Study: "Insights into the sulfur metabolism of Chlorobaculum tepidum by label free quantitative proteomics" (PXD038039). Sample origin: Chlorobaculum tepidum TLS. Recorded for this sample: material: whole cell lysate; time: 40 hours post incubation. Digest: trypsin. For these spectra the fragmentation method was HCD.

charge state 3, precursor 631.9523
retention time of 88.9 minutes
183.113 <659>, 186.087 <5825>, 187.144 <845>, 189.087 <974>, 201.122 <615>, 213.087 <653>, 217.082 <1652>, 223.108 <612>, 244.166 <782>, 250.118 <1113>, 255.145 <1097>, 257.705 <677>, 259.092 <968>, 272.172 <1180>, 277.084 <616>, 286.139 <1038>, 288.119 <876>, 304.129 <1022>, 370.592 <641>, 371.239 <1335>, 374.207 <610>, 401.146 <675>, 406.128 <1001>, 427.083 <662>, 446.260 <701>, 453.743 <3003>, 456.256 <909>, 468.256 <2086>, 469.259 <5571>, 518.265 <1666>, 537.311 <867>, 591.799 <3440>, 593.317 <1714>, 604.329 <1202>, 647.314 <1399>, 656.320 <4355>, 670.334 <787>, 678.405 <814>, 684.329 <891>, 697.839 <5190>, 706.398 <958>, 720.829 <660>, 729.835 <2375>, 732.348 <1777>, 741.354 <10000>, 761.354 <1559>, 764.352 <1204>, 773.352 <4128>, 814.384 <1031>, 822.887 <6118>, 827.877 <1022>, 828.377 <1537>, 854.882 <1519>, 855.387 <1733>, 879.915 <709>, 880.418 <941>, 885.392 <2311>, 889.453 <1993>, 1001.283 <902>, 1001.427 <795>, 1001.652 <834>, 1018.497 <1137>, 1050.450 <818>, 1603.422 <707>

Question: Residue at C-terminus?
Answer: Residue: arginine (R).

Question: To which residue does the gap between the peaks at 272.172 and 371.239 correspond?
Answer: The spacing comes out at 99.067. That corresponds to valine (V), residue mass 99.068.

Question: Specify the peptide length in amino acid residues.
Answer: Peptide length = 15 residues.

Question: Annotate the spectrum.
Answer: y12-64(2+) (741.354), y13-64(2+) (822.887), b2 (186.087), y11-64(2+) (697.839), y10(2+) (656.320), y12(2+) (773.352), y9(2+) (591.799), y7(2+) (453.743), y11(2+) (729.835), y7-17 (889.453), y13(2+)+i (855.387), y8(2+) (518.265), y13(2+) (854.882), y10-18(2+) (647.314), y3 (371.239), y12-18(2+) (764.352), y2 (272.172), y8-17 (1018.497), y2-17 (255.145), y11-18(2+) (720.829)

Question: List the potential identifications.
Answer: ANYSM(ox)EFESYREVPR, almost certain

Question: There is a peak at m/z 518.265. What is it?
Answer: The ion y8(2+) accounts for m/z 518.265: the last 8 residues (ESYREVPR), charge 2+.

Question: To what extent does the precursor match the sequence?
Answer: We calculate m/z 631.9527, so the error is -0.7 ppm.

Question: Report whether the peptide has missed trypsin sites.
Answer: 1, located after R11.